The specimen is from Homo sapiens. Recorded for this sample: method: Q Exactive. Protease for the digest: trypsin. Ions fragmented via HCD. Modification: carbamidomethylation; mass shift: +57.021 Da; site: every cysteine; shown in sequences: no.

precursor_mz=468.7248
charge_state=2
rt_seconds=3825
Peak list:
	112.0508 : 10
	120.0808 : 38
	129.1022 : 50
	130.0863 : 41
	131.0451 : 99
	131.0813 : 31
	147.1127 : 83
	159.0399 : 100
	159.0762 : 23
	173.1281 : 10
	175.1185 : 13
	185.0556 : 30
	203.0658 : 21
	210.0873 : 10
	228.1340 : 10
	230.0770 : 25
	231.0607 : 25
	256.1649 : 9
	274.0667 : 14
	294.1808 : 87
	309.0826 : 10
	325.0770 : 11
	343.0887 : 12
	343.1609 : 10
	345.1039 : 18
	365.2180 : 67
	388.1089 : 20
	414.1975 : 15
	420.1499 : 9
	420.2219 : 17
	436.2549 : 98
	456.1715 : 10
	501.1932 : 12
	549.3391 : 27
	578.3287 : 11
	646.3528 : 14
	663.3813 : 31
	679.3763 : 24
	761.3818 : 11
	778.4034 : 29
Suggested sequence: [+43.0058]-DDNIAAFK
Chance of being right: 99%
Next best: nothing close
Modifications: carbamylation on the N-terminus | Calculated mass: 935.4349 Da | Precursor error: +0.2 ppm | Cleavages seen: 7 of 7 | Species: Homo sapiens | Observed mass: 935.435 Da | Order taken from the database: none
Ions assigned:
- y1+, 147.1127
- y2+, 294.1808
- y3+, 365.2180
- y4+, 436.2549
- y5+, 549.3391
- y6+, 663.3813
- y7+, 778.4034
- b1+, 159.0399
- b2+, 274.0667
- b3+, 388.1089
- b4+, 501.1932
- y1-H2O+, 129.1022
- y1-NH3+, 130.0863
- y6-NH3+, 646.3528
- y7-NH3+, 761.3818
- a1+, 131.0451
- internal NI, 228.1340
- internal DN, 230.0770
- internal IAA, 256.1649
- internal DNI, 343.1609
- internal DNIA, 414.1975
- imm(F), 120.0808